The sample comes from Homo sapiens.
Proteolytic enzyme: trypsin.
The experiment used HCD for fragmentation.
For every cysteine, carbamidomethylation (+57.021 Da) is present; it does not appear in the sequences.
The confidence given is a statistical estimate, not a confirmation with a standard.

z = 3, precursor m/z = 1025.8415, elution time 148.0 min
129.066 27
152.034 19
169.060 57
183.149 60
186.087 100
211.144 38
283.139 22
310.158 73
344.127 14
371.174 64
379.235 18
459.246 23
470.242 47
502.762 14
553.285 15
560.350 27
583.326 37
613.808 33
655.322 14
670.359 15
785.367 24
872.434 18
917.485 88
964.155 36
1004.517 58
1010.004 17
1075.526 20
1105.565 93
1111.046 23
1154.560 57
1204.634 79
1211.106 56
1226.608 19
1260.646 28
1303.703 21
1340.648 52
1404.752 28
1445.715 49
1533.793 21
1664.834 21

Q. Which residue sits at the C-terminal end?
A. It is lysine (K).

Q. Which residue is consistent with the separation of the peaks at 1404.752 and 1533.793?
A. A gap of 129.041 fits glutamate (E), residue mass 129.043.

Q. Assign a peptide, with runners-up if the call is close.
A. GQPLCVLSAMK(+226.08)METVVTSPMEGTVRK 90%

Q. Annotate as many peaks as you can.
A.
b2: 186.087
y10: 1105.565
y8: 917.485
y11: 1204.634
int PLC: 371.174
int PL-CO: 183.149
y9: 1004.517
b2-NH3: 169.060
y19 2+: 1154.560
y20 2+: 1211.106
y22 2+: 1340.648
y24 2+: 1445.715
int PLCV: 470.242
int PL: 211.144
int PLCVL: 583.326
y24 3+: 964.155
y21 2+: 1260.646
y13: 1404.752
y5: 560.350
y8 2+: 459.246
y18 2+: 1111.046
b3: 283.139
y12: 1303.703
y15: 1664.834
y14: 1533.793
y17 2+: 1075.526
y16 2+: 1010.004
y10 2+: 553.285
int PLCVLS: 670.359
y9 2+: 502.762
b6: 655.322